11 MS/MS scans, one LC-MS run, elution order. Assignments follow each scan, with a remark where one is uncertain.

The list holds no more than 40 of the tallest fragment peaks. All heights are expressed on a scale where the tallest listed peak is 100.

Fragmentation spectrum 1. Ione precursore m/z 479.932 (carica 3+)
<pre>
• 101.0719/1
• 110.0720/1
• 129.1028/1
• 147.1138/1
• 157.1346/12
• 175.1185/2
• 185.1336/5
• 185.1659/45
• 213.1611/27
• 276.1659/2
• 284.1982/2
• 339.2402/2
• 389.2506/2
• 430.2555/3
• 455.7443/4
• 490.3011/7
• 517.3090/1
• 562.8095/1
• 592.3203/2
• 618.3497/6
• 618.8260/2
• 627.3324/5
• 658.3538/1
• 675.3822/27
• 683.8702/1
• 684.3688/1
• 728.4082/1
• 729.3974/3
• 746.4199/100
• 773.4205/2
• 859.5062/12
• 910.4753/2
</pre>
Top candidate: ALETIHQQIQEK
Confidence: probable, 90%
Explained intensity: 11% | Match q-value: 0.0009 | Measured neutral mass: 1436.774 Da | Residues the ladder does not order: T4-I5, Q7-E11
Identified fragments:
m/z 101.0719: immonium Q
m/z 110.0720: immonium H
m/z 129.1028: y1-H2O
m/z 147.1138: y1
m/z 157.1346: a2
m/z 455.7443: y7^2
m/z 562.8095: y9^2
m/z 627.3324: y10^2
m/z 683.8702: y11^2
m/z 684.3688: y11^2+i
m/z 773.4205: y6
m/z 910.4753: y7
Another precursor seems to contribute: VLAGQTLTR, 2+, precursor 479.79. Ions: y1 175.1185, b2 213.1611, b3 284.1982, y3 389.2506, y4 490.3011, y6 675.3822, y7 746.4199, y8 859.5062

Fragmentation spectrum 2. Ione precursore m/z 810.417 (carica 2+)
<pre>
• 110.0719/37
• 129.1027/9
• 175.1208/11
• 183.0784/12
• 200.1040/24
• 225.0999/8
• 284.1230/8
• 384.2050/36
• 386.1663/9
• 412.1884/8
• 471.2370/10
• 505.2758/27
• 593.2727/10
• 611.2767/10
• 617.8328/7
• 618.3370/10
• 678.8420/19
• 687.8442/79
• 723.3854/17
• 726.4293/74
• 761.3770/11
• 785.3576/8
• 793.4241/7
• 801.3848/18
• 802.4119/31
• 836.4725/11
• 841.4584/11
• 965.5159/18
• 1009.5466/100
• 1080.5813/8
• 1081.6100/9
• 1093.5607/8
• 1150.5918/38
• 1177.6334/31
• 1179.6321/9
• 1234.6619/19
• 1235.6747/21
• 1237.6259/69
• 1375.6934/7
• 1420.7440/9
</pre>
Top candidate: AQGEGPAPADPAALAGAR
Confidence: probable, 90%
Explained intensity: 46% | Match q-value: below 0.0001 | Measured neutral mass: 1618.819 Da | Residues the ladder does not order: A1-Q2, G3-E4, P8-A9, P11-A17
Identified fragments:
m/z 175.1208: y1
m/z 183.0784: b2-NH3
m/z 200.1040: b2
m/z 284.1230: int. EGP
m/z 386.1663: b4
m/z 505.2758: y11^2
m/z 593.2727: b7-H2O
m/z 611.2767: b7
m/z 617.8328: y14^2
m/z 618.3370: y14^2+i
m/z 726.4293: y8
m/z 841.4584: y9
m/z 1009.5466: y11
m/z 1080.5813: y12
m/z 1177.6334: y13
m/z 1234.6619: y14
m/z 1235.6747: y14+i
m/z 1420.7440: y16

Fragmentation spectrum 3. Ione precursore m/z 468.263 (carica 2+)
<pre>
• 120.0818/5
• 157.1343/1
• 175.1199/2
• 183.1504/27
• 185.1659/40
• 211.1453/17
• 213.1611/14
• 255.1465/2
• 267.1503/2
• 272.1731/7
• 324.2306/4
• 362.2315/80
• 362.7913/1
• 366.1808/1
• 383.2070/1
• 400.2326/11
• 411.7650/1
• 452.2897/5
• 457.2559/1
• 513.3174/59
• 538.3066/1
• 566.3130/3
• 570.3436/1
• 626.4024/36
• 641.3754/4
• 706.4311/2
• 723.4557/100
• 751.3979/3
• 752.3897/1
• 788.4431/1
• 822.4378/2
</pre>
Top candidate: FFAINPAR
Confidence: favoured, 75%
Next best: FFAINAPR, outside chance, 10%
Measured neutral mass: 934.511 Da
Identified fragments under the best match:
m/z 120.0818: immonium F
m/z 175.1199: y1
m/z 267.1503: a2
m/z 366.1808: b3
m/z 457.2559: y4
m/z 570.3436: y5
m/z 641.3754: y6
m/z 788.4431: y7
Another precursor seems to contribute: IVPLLQPR, 2+, precursor 468.31. Ions: b2 213.1611, y2 272.1731, y3 400.2326, y4 513.3174, y5 626.4024, y6 723.4557

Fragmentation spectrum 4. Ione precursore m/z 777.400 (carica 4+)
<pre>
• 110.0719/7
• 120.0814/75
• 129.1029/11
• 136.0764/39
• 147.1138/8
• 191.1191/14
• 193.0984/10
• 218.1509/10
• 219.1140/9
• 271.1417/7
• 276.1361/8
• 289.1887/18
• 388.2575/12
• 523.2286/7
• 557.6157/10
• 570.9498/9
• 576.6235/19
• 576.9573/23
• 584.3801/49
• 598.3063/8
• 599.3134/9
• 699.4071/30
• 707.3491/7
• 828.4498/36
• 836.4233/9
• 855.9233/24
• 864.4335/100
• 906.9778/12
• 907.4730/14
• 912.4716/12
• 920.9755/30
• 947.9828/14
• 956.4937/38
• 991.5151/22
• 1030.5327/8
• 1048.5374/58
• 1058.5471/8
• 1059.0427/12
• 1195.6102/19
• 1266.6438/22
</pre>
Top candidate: NGVHDALKDHLIENNGIAFGYEDPVVAAK
Confidence: secure, 99%
Explained intensity: 91% | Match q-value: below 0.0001 | Measured neutral mass: 3105.571 Da | Residues the ladder does not order: N1-V3, H4-D5, A6-L7, K8-N15, P24-V25
Identified fragments:
m/z 110.0719: immonium H
m/z 120.0814: immonium F
m/z 129.1029: y1-H2O
m/z 136.0764: immonium Y
m/z 147.1138: y1
m/z 191.1191: int. AF-CO
m/z 218.1509: y2
m/z 219.1140: int. AF
m/z 271.1417: b3
m/z 276.1361: int. AFG
m/z 289.1887: y3
m/z 388.2575: y4
m/z 523.2286: b5
m/z 557.6157: b15^3
m/z 576.6235: b16^3
m/z 576.9573: b16^3+i
m/z 584.3801: y6
m/z 598.3063: y11^2
m/z 699.4071: y7
m/z 707.3491: b7
m/z 828.4498: y8
m/z 855.9233: b16-NH3^2
m/z 864.4335: b16^2
m/z 920.9755: b17^2
m/z 947.9828: b18-NH3^2
m/z 956.4937: b18^2
m/z 991.5151: y9
m/z 1030.5327: y10-H2O
m/z 1048.5374: y10
m/z 1058.5471: b20^2
m/z 1059.0427: b20^2+i
m/z 1195.6102: y11
m/z 1266.6438: y12

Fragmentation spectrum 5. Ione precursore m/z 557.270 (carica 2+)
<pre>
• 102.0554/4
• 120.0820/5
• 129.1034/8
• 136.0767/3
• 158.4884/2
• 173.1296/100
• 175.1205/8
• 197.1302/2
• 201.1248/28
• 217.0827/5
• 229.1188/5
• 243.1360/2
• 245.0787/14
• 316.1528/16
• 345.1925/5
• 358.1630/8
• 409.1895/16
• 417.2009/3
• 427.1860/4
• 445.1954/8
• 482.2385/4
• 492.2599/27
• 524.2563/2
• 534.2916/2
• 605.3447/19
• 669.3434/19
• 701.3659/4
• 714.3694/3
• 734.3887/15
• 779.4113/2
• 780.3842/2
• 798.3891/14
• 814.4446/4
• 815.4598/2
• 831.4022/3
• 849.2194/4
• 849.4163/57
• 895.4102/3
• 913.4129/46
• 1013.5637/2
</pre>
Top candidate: SLDELFSM[+15.9949]R
Confidence: secure, 99%
Explained intensity: 90% | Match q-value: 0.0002 | Measured neutral mass: 1112.525 Da | Residues the ladder does not order: S1-L2, L5-F6, S7-M8
Identified fragments:
m/z 102.0554: immonium E
m/z 120.0820: immonium F
m/z 173.1296: a2
m/z 175.1205: y1
m/z 201.1248: b2
m/z 217.0827: int. DE-CO
m/z 229.1188: int. LD
m/z 243.1360: int. EL
m/z 245.0787: int. DE
m/z 316.1528: b3
m/z 345.1925: y3-CH4SO
m/z 358.1630: int. LDE
m/z 409.1895: y3
m/z 417.2009: a4
m/z 427.1860: b4-H2O
m/z 445.1954: b4
m/z 492.2599: y4-CH4SO
m/z 605.3447: y5-CH4SO
m/z 669.3434: y5
m/z 734.3887: y6-CH4SO
m/z 780.3842: y6-H2O
m/z 798.3891: y6
m/z 849.4163: y7-CH4SO
m/z 895.4102: y7-H2O
m/z 913.4129: y7

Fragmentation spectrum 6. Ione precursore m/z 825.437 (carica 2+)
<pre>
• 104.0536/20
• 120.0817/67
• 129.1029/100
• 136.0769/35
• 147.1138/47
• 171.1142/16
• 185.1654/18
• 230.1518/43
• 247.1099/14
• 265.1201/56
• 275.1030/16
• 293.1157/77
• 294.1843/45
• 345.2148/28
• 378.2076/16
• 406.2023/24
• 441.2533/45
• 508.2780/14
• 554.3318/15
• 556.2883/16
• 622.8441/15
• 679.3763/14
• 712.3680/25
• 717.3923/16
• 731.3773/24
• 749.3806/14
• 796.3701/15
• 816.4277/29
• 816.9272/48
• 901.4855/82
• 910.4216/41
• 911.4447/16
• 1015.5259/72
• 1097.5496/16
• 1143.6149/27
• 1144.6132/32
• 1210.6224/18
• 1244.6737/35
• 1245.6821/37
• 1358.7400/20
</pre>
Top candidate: EYLTKNPSYIFFK
Confidence: secure, 99%
Explained intensity: 79% | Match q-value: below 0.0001 | Measured neutral mass: 1648.859 Da | Residues the ladder does not order: E1-Y2, P7-S8
Identified fragments:
m/z 120.0817: immonium F
m/z 129.1029: y1-H2O
m/z 136.0769: immonium Y
m/z 147.1138: y1
m/z 230.1518: int. TK
m/z 265.1201: a2
m/z 275.1030: b2-H2O
m/z 293.1157: b2
m/z 294.1843: y2
m/z 378.2076: a3
m/z 406.2023: b3
m/z 441.2533: y3
m/z 554.3318: y4
m/z 622.8441: y10^2
m/z 679.3763: y11^2
m/z 717.3923: y5
m/z 731.3773: b6-H2O
m/z 749.3806: b6
m/z 816.4277: precursor-H2O^2
m/z 816.9272: precursor-NH3^2
m/z 901.4855: y7
m/z 1015.5259: y8
m/z 1143.6149: y9
m/z 1144.6132: y9+i
m/z 1244.6737: y10
m/z 1245.6821: y10+i

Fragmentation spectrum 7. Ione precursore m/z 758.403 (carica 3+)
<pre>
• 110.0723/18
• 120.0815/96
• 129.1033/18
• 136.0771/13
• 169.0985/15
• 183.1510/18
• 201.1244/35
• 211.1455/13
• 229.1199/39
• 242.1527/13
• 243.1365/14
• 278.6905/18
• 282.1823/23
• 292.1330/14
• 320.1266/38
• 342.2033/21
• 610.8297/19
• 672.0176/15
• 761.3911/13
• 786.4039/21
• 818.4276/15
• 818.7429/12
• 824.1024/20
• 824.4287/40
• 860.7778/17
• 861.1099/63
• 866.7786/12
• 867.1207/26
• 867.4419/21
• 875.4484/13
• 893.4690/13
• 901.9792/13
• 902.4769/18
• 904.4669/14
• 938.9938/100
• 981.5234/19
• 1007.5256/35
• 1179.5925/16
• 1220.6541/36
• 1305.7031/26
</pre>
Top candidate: DILEPALATEPAAPHEAWITK
Confidence: probable, 90%
Explained intensity: 31% | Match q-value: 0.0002 | Measured neutral mass: 2272.187 Da | Residues the ladder does not order: D1-I2, P5-L7, A8-E10, P11-A13, P14-K21
Identified fragments:
m/z 110.0723: immonium H
m/z 129.1033: y1-H2O
m/z 201.1244: a2
m/z 229.1199: b2
m/z 282.1823: int. PAL
m/z 342.2033: b3
m/z 610.8297: y11^2
m/z 761.3911: y14^2
m/z 867.4419: y7-NH3
m/z 893.4690: y17-NH3^2
m/z 901.9792: y17^2
m/z 902.4769: y17^2+i
m/z 981.5234: y8
m/z 1220.6541: y11

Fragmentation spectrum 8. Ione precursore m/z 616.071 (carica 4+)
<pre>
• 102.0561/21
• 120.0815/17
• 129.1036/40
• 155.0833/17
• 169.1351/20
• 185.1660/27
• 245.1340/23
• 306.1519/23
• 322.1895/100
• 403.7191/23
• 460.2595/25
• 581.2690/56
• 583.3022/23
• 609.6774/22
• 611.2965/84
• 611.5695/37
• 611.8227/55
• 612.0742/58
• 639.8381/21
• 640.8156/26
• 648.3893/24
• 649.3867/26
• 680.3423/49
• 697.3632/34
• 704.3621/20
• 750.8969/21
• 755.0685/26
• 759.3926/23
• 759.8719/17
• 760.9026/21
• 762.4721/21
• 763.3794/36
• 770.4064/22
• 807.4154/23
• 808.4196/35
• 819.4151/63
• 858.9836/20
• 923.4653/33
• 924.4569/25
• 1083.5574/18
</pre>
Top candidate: QAGTRNPVIMLDEIDKVGSDFR
Confidence: probable, 90%
Explained intensity: 65% | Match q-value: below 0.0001 | Measured neutral mass: 2460.255 Da | Residues the ladder does not order: Q1-V8, I9-M10, E13-I14, D15-K16, G18-D20, F21-R22
Identified fragments:
m/z 102.0561: immonium E
m/z 120.0815: immonium F
m/z 245.1340: int. IM
m/z 306.1519: b6-NH3^2
m/z 322.1895: y2
m/z 403.7191: b8-H2O^2
m/z 460.2595: b9-H2O^2
m/z 581.2690: y5
m/z 583.3022: y10^2
m/z 611.2965: b6-NH3
m/z 611.5695: precursor-H2O^4
m/z 611.8227: precursor-NH3^4
m/z 612.0742: precursor-NH3^4+i
m/z 639.8381: b12-H2O^2
m/z 640.8156: y11^2
m/z 680.3423: y6
m/z 697.3632: y12^2
m/z 704.3621: b13-H2O^2
m/z 760.9026: b14-H2O^2
m/z 807.4154: b8-NH3
m/z 819.4151: y14^2
m/z 923.4653: y8

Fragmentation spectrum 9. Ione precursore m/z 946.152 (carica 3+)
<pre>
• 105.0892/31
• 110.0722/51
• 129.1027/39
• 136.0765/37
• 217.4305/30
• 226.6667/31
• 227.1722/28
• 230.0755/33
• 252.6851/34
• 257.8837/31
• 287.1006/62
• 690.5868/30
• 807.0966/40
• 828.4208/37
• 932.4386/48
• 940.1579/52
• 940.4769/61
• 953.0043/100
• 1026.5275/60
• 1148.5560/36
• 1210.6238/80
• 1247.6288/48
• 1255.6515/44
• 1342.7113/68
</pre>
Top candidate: DNGIQEKFPLNTHSGYAYDALTLLR
Confidence: probable, 90%
Explained intensity: 63% | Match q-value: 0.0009 | Measured neutral mass: 2835.434 Da | Residues the ladder does not order: D1-N2, I4-K7, P9-H13, G15-R25
Identified fragments:
m/z 110.0722: immonium H
m/z 136.0765: immonium Y
m/z 230.0755: b2
m/z 287.1006: b3
m/z 932.4386: b8
m/z 940.1579: precursor-H2O^3
m/z 940.4769: precursor-NH3^3
m/z 953.0043: y17^2
m/z 1026.5275: y18^2
m/z 1210.6238: y21-NH3^2
m/z 1255.6515: y11
m/z 1342.7113: y12

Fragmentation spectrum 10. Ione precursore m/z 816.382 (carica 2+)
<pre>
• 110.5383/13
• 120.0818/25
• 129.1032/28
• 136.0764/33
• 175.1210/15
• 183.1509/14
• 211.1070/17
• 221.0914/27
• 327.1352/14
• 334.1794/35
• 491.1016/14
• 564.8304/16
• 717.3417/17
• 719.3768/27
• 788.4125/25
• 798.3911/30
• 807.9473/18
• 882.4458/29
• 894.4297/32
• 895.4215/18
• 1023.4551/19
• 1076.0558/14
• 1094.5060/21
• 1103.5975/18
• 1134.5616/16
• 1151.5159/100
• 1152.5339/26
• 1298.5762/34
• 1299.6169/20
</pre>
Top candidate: YGLFGAETWTEAMR
Confidence: secure, 99%
Explained intensity: 48% | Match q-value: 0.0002 | Measured neutral mass: 1630.749 Da | Residues the ladder does not order: Y1-G2, T8-M13
Identified fragments:
m/z 120.0818: immonium F
m/z 136.0764: immonium Y
m/z 175.1210: y1
m/z 221.0914: b2
m/z 334.1794: b3
m/z 894.4297: y7
m/z 1023.4551: y8
m/z 1094.5060: y9
m/z 1151.5159: y10
m/z 1298.5762: y11

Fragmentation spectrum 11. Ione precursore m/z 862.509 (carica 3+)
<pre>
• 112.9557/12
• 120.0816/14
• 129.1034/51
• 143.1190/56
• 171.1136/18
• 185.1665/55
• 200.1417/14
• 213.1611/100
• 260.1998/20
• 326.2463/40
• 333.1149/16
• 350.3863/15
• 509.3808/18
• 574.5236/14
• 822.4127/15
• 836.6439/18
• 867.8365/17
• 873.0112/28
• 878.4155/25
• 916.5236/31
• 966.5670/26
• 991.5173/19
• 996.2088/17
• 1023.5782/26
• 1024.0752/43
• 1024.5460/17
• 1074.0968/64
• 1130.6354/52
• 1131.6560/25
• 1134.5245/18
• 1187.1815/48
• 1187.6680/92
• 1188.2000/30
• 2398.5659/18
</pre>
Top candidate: LVLLTDVSGVLDKDKTLISSLDIK
Confidence: probable, 90%
Explained intensity: 52% | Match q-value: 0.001 | Measured neutral mass: 2584.505 Da | Residues the ladder does not order: L1-V2, D6-V7, G9-D22, I23-K24
Identified fragments:
m/z 129.1034: y1-H2O
m/z 185.1665: a2
m/z 213.1611: b2
m/z 260.1998: y2
m/z 326.2463: b3
m/z 873.0112: y16^2
m/z 916.5236: y17^2
m/z 1023.5782: y19^2
m/z 1024.0752: y19^2+i
m/z 1074.0968: y20^2
m/z 1130.6354: y21^2
m/z 1187.1815: y22^2

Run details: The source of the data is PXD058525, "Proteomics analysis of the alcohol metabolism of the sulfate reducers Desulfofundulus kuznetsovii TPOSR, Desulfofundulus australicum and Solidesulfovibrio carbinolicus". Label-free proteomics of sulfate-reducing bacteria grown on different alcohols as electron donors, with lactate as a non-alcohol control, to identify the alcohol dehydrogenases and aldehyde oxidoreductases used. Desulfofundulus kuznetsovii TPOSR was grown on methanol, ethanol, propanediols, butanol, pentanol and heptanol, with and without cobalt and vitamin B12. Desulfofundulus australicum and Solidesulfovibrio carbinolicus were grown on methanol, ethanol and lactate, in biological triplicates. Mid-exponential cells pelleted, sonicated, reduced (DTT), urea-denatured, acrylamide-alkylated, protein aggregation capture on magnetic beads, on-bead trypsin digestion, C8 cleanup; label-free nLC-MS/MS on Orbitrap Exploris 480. Conditions of this sample: material: cells; genotype: wild type; treatment: electron donor: ethanol; dose: 20 mM; medium: sulfate basal medium with cobalt and vitamin B12; time: mid-exponential phase. Protease for the digest: trypsin. Fragmentation was carried out by HCD, with Orbitrap Exploris 480 as the instrument.